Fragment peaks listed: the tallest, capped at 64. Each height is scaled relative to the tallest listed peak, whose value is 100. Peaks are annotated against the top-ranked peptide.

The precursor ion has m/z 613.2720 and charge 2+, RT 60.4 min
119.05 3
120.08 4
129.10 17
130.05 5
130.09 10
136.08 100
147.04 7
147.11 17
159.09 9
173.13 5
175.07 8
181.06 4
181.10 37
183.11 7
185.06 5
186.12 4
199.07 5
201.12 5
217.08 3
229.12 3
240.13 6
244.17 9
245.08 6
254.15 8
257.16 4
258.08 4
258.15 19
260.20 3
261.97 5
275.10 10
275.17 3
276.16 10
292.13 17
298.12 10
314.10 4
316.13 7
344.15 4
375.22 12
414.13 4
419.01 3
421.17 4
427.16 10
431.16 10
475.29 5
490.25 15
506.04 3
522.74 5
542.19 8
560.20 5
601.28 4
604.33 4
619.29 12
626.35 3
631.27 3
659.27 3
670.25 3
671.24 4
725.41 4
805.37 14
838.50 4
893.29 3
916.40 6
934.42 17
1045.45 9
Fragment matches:
  129.10 y1-H2O
  130.09 y1-NH3
  136.08 Y immonium
  147.11 y1
  159.09 W immonium
  201.12 int. VE-CO
  217.08 int. ED-CO
  229.12 int. VE
  245.08 int. ED
  258.15 y2-H2O
  275.10 b2-NH3
  276.16 y2
  292.13 b2
  298.12 int. EW-H2O
  316.13 int. EW
  344.15 int. EDV
  375.22 y3
  421.17 b3
  431.16 int. WED
  490.25 y4
  522.74 y8-H2O++
  560.20 int. EWED
  601.28 y5-H2O
  619.29 y5
  805.37 y6
  916.40 y7-H2O
  934.42 y7
  1045.45 y8-NH3
Leading candidate: YQEWEDVEK
Chance of being right: 99%
Theoretical neutral mass: 1224.5299 Da; Explained intensity: 64%; Bond coverage: 7 of 8; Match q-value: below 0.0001

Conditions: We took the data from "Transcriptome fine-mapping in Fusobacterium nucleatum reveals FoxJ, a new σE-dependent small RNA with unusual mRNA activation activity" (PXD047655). Species of origin: Fusobacterium nucleatum subsp. nucleatum ATCC 23726. Sample details: strain: ATCC 23726; material: cells; genome: NZ_CP028109.1. Proteins were cut into peptides with trypsin. Instrument: Orbitrap Fusion, HCD.